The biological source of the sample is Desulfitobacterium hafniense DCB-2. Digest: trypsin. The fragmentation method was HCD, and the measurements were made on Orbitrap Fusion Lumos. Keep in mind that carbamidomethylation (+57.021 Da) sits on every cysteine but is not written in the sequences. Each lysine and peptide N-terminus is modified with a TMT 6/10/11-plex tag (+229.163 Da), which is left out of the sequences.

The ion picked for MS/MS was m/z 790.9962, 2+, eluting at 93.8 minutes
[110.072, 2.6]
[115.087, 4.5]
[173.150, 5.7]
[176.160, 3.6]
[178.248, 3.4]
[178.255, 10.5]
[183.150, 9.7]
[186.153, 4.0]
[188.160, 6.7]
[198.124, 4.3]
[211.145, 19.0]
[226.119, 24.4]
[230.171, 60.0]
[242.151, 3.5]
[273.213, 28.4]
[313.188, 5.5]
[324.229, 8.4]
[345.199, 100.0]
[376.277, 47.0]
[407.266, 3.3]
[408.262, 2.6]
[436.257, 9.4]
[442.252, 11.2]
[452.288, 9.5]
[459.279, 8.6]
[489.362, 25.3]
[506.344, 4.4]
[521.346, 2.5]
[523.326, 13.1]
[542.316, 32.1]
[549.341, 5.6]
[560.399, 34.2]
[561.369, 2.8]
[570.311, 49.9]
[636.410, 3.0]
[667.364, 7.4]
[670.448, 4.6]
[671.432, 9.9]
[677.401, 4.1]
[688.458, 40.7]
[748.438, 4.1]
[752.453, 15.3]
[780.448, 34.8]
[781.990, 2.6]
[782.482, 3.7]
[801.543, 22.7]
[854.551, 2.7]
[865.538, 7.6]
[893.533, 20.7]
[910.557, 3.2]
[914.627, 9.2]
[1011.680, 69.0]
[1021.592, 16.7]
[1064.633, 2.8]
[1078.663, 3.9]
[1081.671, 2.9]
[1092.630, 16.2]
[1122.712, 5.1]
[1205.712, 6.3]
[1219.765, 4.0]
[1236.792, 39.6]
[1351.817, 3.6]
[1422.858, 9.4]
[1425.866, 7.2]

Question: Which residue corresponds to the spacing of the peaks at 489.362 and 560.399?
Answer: A gap of 71.037 fits alanine (A), residue mass 71.037.

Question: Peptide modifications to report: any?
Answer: Modifications to report: none.

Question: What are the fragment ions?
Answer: y1 +K at 376.277, y2 +I at 489.362, y3 +A at 560.399, y4 +Q at 688.458, y5 +I at 801.543, y6 +L at 914.627, y7 +P at 1011.680, y7 2+ at 506.344, y9 +PQ at 1236.792, b1 +D at 345.199, b2 +P at 442.252, b3 +Q at 570.311, b4 +P at 667.364, b5 +L at 780.448, b6 +I at 893.533, b7 +Q at 1021.592, b8 +A at 1092.630, b9 +I at 1205.712, y4-H2O at 670.448, y4-NH3 at 671.432, y8-NH3 at 1122.712, y9-NH3 at 1219.765, a3 at 542.316, a5 at 752.453, a6 at 865.538, a8 at 1064.633, precursor-H2O 2+ at 781.990, precursor-NH3 2+ at 782.482, int. PL-CO at 183.150, int. PQ-CO at 198.124, int. PL at 211.145, int. PQ at 226.119, int. IQ at 242.151, int. IQA at 313.188, int. PLI at 324.229, int. PQPL at 436.257, int. QPLI at 452.288, int. PLIQA at 523.326, int. PQPLI at 549.341, int. PLIQAI at 636.410, int. PQPLIQ at 677.401, whole tag at 230.171

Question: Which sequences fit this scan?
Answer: DPQPLIQAIK 99%

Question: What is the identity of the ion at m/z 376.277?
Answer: m/z 376.277: y1, the last residue (K), charge 1+.

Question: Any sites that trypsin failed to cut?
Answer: Count: 0.

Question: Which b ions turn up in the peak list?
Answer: b1, b2, b3, b4, b5, b6, b7, b8 and b9.

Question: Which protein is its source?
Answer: uroporphyrinogen-III C-methyltransferase (Dhaf_3353, B8G2M1), residues 293 to 302.